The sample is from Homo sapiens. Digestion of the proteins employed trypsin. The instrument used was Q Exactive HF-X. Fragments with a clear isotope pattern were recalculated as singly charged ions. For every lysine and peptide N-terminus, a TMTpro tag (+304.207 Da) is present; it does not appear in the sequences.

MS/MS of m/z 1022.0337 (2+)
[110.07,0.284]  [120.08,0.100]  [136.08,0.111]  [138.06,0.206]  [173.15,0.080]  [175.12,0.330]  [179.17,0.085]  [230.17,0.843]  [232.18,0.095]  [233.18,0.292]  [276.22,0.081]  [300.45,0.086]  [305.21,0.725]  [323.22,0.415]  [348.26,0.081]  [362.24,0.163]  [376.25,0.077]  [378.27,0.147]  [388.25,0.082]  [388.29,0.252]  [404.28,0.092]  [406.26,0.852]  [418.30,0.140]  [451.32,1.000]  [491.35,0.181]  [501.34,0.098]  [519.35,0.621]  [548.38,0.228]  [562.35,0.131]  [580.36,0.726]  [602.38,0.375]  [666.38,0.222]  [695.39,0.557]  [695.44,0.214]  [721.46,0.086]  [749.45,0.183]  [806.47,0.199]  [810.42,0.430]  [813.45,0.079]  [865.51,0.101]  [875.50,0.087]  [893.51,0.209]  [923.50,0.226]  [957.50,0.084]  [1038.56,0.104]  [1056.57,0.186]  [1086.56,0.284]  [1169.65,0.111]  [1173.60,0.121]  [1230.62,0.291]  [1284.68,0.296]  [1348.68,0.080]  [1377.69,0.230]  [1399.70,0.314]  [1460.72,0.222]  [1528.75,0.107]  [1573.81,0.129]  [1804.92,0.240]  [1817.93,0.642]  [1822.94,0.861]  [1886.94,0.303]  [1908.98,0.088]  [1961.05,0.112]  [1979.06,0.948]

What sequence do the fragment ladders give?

The uncharged mass of the precursor at m/z 1022.0337 (2+) is 2042.053 Da.

For the y series, read from the C-terminus and start from water plus a proton (19.018):
y1 451.32: +432.30 = K(+304.21)
y2 580.36: +129.04 = E
y3 695.39: +115.03 = D
y4 810.42: +115.03 = D
y5 923.50: +113.08 = L/I
y6 1086.56: +163.06 = Y
y7 1173.60: +87.04 = S
y8 1230.62: +57.02 = G
y9 1377.69: +147.07 = F
Subtracting the last y ion from MH+: 665.37 = an unread stretch

b ions, from the N-terminus, starting at a proton (1.007):
b1 406.26: +405.25 = T with the terminal +304.21
b2 519.35: +113.09 = L/I
b3 666.38: +147.03 = M(+15.99)
b4 813.45: +147.07 = F
b6 957.50: +144.05 = tentatively G + S, order unknown
b? 1348.68: +391.18 = an unread stretch
Whole peptide (MH+, less water) minus the last b ion: 676.37 = an unread stretch

Result: TLM[+15.9949]FGSYLDDEK, 2042.053 Da (calculated). The steps do not tell L from I, so the letters chosen there are not shown by the ladders.

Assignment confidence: 0.99
Annotated peaks: 120.08 imm. F; 136.08 imm. Y; 305.21 cleaved tag; 378.27 a1; 406.26 b1; 451.32 y1; 491.35 a2; 501.34 b2-H2O; 519.35 b2; 562.35 y2-H2O; 580.36 y2; 602.38 b3-CH4SO; 666.38 b3; 695.39 y3; 749.45 b4-CH4SO; 806.47 b5-CH4SO; 810.42 y4; 813.45 b4; 893.51 b6-CH4SO; 923.50 y5; 957.50 b6; 1056.57 b7-CH4SO; 1086.56 y6; 1169.65 b8-CH4SO; 1173.60 y7; 1230.62 y8; 1284.68 b9-CH4SO; 1348.68 b9; 1377.69 y9; 1399.70 b10-CH4SO; 1460.72 y10-CH4SO; 1528.75 b11-CH4SO; 1573.81 y11-CH4SO